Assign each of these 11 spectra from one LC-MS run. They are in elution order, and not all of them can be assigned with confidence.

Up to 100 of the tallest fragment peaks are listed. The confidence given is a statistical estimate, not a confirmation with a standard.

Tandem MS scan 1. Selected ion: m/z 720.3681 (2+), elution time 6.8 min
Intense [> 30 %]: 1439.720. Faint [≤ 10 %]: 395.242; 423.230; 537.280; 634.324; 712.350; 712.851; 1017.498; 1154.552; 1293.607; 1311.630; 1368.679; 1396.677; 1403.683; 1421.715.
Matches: {"ATLHNQDEIDRK": "90%"}
Assignments:
ion	m/z
y8	1017.50
y9	1154.55
y10²⁺	634.32
y11	1368.68
b4	423.23
b5	537.28
b11	1293.61
a4	395.24
parent	1439.72

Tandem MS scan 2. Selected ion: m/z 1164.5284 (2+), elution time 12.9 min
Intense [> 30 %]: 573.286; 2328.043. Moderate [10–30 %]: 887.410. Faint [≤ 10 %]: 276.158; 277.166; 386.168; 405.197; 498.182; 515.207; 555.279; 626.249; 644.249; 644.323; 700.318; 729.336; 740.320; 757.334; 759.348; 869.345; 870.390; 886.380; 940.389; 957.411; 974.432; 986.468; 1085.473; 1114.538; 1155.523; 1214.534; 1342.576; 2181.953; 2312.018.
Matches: {"NAEAEELEAQEQVQDAPAEEK": "99%"}
Assignments:
ion	m/z
y2	276.16
y3	405.20
y5	573.29
y6	644.32
y7	759.35
y8	887.41
y9	986.47
y10	1114.54
b4	386.17
b5	515.21
b6	644.25
b7	757.33
b8	886.38
b9	957.41
b10	1085.47
b11	1214.53
b12	1342.58
b20	2181.95
y5-H2O	555.28
y8-NH3	870.39
b5-NH3	498.18
b6-H2O	626.25
b7-NH3	740.32
b8-NH3	869.35
b9-NH3	940.39
a7	729.34
parent-H2O²⁺	1155.52
parent	2328.04

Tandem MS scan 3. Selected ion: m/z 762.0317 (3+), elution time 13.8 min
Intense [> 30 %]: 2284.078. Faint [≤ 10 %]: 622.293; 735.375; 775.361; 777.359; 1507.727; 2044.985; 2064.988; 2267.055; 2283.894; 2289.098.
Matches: {"NQEIHLPTPNPEHPYGGGNGR": "60%", "another sequence or form": "40%"}
Assignments:
ion	m/z
y8	777.36
y15²⁺	775.36
b5	622.29
b6	735.38
b13	1507.73
parent	2284.08

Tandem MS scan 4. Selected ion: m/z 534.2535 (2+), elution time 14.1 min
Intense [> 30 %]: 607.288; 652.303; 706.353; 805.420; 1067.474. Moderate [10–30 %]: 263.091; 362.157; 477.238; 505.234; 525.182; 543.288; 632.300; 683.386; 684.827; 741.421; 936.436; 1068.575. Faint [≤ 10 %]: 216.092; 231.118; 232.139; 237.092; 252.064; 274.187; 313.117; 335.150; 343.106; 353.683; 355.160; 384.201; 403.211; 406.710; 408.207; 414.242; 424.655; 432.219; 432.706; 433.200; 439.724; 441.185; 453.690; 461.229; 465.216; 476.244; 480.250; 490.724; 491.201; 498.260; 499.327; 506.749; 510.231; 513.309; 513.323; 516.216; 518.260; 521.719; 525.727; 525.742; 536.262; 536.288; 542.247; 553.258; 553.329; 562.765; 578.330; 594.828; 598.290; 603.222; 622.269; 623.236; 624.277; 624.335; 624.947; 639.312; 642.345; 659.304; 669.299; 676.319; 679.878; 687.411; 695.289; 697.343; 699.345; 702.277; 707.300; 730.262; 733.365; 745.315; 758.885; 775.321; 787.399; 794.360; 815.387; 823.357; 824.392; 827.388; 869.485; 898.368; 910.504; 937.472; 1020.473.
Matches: {"MMVVEVM(ox)GR": "95%"}
Assignments:
ion	m/z
y2	232.14
y5	607.29
y6	706.35
y6²⁺	353.68
y7	805.42
y7²⁺	403.21
b2	263.09
b3	362.16
b4	461.23
y5-CH4SO	543.29
y7-CH4SO	741.42
y7-H2O	787.40
parent-NH3²⁺	525.74

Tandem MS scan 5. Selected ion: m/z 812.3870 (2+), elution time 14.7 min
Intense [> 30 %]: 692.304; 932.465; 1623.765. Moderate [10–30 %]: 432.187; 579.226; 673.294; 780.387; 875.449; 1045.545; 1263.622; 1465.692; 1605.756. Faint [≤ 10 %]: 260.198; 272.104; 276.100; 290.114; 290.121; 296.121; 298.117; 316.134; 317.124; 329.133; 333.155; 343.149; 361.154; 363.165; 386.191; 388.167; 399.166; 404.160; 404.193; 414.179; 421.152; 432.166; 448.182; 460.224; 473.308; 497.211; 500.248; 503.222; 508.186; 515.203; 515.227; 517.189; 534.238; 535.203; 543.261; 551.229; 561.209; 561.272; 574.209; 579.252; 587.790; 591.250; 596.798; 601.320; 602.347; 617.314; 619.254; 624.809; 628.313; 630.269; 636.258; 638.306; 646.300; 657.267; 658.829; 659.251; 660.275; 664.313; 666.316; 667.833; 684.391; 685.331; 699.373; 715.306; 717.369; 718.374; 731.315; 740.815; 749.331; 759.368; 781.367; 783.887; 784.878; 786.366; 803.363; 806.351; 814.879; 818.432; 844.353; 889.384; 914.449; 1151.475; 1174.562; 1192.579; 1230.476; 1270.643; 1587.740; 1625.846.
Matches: {"GTMAAM(ox)IGGTDENVIK": "99%"}
Assignments:
ion	m/z
y2	260.20
y4	473.31
y5	602.35
y6	717.37
y7	818.43
y8	875.45
y9	932.47
y10	1045.55
y11	1192.58
y11²⁺	596.80
y12	1263.62
y13²⁺	667.83
y14	1465.69
y15²⁺	783.89
b3	290.11
b4	361.15
b5	432.19
b6	579.23
b7	692.30
b8	749.33
b9	806.35
b12	1151.48
y6-H2O	699.37
y9-H2O	914.45
y11-H2O	1174.56
y11-H2O²⁺	587.79
y13-H2O²⁺	658.83
b3-H2O	272.10
b4-H2O	343.15
b5-H2O	414.18
b6-CH4SO	515.23
b6-H2O	561.21
b7-CH4SO	628.31
b8-CH4SO	685.33
b8-H2O	731.32
b10-H2O	889.38
a5	404.19
a6	551.23
a7	664.31
parent-CH4SO²⁺	780.39
parent	1623.77

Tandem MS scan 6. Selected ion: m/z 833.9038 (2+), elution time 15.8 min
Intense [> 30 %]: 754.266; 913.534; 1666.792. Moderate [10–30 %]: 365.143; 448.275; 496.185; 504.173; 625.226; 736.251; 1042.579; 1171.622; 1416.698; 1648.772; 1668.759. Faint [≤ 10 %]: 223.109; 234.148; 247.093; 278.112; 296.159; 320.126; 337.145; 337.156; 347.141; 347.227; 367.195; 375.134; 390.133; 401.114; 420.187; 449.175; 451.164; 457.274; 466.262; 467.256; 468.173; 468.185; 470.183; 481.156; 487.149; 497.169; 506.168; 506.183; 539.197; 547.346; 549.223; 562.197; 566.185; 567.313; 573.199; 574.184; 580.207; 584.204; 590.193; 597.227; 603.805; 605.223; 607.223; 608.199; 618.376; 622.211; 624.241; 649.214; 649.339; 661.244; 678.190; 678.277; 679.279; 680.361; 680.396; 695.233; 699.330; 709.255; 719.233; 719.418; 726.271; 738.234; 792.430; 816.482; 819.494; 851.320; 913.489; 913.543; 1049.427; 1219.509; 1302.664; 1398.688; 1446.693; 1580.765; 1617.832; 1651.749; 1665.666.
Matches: {"SYNMEEPPTAVTLSK": "99%"}
Assignments:
ion	m/z
y2	234.15
y3	347.23
y4	448.28
y5	547.35
y6	618.38
y7	719.42
y8	816.48
y9	913.53
y9²⁺	457.27
y10	1042.58
y11	1171.62
y12	1302.66
y13	1416.70
b3	365.14
b4	496.19
b5	625.23
b6	754.27
b7	851.32
b9	1049.43
b11	1219.51
y13-H2O	1398.69
b3-H2O	347.14
b5-H2O	607.22
b5-NH3	608.20
b6-H2O	736.25
a2	223.11
a3	337.16
a6	726.27
parent	1666.79
int(YN)	278.11
int(PPT)	296.16
int(PPTA)	367.20
int(NME)	375.13
int(MEE)	390.13
int(PPTAV)	466.26
int(NMEE)	504.17
int(PPTAVT)	567.31

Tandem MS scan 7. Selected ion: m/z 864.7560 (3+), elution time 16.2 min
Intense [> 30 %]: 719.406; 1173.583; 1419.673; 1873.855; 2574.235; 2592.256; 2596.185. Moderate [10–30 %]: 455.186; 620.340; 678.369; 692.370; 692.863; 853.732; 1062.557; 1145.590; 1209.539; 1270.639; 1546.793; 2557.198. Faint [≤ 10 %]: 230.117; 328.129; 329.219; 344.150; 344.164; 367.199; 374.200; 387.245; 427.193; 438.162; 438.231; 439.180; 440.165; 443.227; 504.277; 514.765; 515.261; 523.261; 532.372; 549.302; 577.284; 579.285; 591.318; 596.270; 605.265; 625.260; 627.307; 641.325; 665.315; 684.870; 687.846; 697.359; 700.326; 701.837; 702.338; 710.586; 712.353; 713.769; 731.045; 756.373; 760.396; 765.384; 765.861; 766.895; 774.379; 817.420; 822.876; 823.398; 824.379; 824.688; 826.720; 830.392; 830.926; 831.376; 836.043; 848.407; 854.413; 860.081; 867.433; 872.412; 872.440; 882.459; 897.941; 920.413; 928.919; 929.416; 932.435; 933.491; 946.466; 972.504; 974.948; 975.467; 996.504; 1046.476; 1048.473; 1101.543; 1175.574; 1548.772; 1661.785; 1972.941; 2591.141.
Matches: {"KSIGYAVPDNQPLYNTETYAGYK": "99%"}
Assignments:
ion	m/z
y3	367.20
y4	438.23
y6	702.34
y7	831.38
y8	932.44
y9	1046.48
y10	1209.54
y10²⁺	605.27
y12	1419.67
y13²⁺	774.38
y14	1661.79
y16	1873.86
y17	1972.94
b3	329.22
b5	549.30
b6	620.34
b7	719.41
b10²⁺	523.26
b11	1173.58
b12	1270.64
b13²⁺	692.37
b14	1546.79
b15²⁺	830.93
b18²⁺	996.50
y10-H2O²⁺	596.27
y12-NH3²⁺	701.84
y13-NH3²⁺	765.86
y14-NH3²⁺	822.88
y16-NH3²⁺	928.92
b10-NH3²⁺	514.77
b12-NH3²⁺	627.31
b14-NH3²⁺	765.38
b16-H2O²⁺	872.44
a11	1145.59
parent	2592.26
int(PDNQ)	455.19
y16-NH3²⁺ 13C	929.42

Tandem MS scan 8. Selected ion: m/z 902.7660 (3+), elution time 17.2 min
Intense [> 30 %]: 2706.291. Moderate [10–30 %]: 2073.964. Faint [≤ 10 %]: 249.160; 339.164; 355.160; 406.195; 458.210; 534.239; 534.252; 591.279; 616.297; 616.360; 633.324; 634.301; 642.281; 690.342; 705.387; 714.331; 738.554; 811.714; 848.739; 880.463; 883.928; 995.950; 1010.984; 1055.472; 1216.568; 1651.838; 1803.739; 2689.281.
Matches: {"YIEQVGSYDPM(ox)KEGVNYTINLEK": "90%"}
Assignments:
ion	m/z
y5	616.36
y7	880.46
y14	1651.84
y15²⁺	883.93
y18	2073.96
b3	406.20
b4	534.25
b5	633.32
b6	690.34
b9	1055.47
b12²⁺	714.33
b5-NH3	616.30
a2	249.16
parent	2706.29

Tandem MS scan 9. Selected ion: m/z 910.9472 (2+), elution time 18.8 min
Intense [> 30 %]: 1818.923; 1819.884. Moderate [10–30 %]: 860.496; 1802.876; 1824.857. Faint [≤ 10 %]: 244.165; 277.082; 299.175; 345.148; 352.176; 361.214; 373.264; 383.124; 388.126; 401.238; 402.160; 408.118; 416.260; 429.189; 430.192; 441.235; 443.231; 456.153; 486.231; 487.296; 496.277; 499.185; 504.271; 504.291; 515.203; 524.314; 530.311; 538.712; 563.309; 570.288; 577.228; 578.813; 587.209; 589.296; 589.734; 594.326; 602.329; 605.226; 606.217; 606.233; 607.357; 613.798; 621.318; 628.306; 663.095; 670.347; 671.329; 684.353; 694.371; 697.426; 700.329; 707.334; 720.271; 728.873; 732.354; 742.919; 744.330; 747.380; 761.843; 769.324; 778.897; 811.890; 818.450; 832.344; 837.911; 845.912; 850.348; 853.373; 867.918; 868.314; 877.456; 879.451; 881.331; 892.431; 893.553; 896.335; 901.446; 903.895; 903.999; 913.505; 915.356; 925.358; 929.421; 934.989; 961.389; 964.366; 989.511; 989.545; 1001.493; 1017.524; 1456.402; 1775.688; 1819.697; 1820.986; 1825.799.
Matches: {"AQEM(ox)EGGLEPGVFVSVR": "90%"}
Assignments:
ion	m/z
y3	361.21
y5	607.36
y8	860.50
y9	989.55
b5	605.23
b8	832.34
b9	961.39
b5-H2O	587.21
a5	577.23

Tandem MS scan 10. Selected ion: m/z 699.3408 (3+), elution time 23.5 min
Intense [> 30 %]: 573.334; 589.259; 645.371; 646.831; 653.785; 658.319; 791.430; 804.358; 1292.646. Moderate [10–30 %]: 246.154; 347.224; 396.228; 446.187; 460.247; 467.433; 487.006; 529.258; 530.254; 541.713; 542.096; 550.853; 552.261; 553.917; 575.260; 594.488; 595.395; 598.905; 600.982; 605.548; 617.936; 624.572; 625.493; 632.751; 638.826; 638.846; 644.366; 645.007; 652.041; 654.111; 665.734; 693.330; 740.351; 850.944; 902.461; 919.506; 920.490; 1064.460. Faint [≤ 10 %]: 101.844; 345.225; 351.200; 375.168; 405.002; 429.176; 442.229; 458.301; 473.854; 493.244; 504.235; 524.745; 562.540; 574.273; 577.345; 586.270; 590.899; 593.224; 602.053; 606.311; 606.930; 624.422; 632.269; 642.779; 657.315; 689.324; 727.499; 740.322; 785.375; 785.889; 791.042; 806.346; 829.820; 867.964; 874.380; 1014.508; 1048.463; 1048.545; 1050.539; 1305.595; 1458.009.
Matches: {"DKGDLGAM(ox)PFEQFADLVAR": "99%"}
Assignments:
ion	m/z
y2	246.15
y3	345.23
y4	458.30
y5	573.33
y6	644.37
y7	791.43
y7²⁺	396.23
y8	919.51
y8²⁺	460.25
y9	1048.55
y11	1292.65
y11²⁺	646.83
b5	529.26
b6	586.27
b7	657.32
b8	804.36
b10	1048.46
b10²⁺	524.75
b11²⁺	589.26
b12	1305.60
y8-NH3	902.46
b8-CH4SO	740.35
parent-H2O³⁺	693.33

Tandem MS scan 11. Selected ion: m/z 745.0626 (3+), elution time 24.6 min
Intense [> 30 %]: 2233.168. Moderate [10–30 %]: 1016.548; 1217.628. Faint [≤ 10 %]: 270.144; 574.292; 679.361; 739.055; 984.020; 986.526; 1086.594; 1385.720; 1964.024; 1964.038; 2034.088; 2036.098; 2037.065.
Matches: {"TPAPVAALHEVMPAAFNELVR": "60%", "another sequence or form": "40%"}
Assignments:
ion	m/z
y9	1016.55
y10²⁺	574.29
y18	1964.04
b3	270.14
b11	1086.59
b12	1217.63
b14	1385.72
parent-H2O³⁺	739.06
parent	2233.17

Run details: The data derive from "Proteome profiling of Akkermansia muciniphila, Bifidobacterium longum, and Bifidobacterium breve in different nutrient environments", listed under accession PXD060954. Sample species: Akkermansia muciniphila ATCC BAA-835. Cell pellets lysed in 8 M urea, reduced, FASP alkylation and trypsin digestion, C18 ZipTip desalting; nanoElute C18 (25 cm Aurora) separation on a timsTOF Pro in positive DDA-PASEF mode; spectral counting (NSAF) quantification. The sample: strain: ATCC BAA-835; treatment: monoculture; medium: BHI base medium; material: cell pellet; time: 24 h. Digest: trypsin. Instrument for these spectra: timsTOF Pro.